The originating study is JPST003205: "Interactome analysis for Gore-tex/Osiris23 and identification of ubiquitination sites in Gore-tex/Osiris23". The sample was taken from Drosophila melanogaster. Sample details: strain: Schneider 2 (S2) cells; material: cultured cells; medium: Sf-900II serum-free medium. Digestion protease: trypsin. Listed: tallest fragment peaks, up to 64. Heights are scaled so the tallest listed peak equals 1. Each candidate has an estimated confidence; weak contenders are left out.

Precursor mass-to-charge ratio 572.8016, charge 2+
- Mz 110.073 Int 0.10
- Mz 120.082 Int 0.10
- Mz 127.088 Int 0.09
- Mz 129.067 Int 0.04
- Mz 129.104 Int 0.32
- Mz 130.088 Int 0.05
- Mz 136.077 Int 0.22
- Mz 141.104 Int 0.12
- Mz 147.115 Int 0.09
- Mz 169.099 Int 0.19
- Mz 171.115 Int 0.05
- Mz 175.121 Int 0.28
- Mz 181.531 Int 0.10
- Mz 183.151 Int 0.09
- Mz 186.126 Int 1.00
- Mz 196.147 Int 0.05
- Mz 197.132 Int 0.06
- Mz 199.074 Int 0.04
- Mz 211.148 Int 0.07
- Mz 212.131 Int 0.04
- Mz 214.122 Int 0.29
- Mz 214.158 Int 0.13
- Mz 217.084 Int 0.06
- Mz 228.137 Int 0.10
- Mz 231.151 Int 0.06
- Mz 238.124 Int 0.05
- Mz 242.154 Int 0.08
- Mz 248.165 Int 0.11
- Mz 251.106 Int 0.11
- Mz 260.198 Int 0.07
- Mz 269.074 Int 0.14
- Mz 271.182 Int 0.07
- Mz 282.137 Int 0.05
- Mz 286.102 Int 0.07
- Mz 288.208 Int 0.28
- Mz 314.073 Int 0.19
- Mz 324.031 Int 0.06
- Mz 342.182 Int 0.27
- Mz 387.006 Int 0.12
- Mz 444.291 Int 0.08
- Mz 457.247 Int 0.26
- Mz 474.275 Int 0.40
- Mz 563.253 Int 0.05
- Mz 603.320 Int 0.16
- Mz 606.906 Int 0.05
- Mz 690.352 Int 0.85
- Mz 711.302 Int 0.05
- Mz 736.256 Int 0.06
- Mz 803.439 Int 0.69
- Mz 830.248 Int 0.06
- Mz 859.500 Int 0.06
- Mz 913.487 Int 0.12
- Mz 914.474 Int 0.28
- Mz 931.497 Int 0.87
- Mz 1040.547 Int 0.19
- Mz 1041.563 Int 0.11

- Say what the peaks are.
  175.121  y1 +R
288.208  y2 +I
474.275  y4 +GE
603.320  y5 +E
690.352  y6 +S
803.439  y7 +L
931.497  y8 +Q
214.122  b2 +NV
342.182  b3 +Q
271.182  y2-17
457.247  y4-17
913.487  y8-18
914.474  y8-17
186.126  a2
199.074  internal-SE-18
214.158  internal-QL-28
217.084  internal-SE
228.137  internal-VQ
242.154  internal-QL

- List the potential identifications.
  NVQLSEGEIR (near certain)

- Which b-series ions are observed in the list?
  b2 and b3.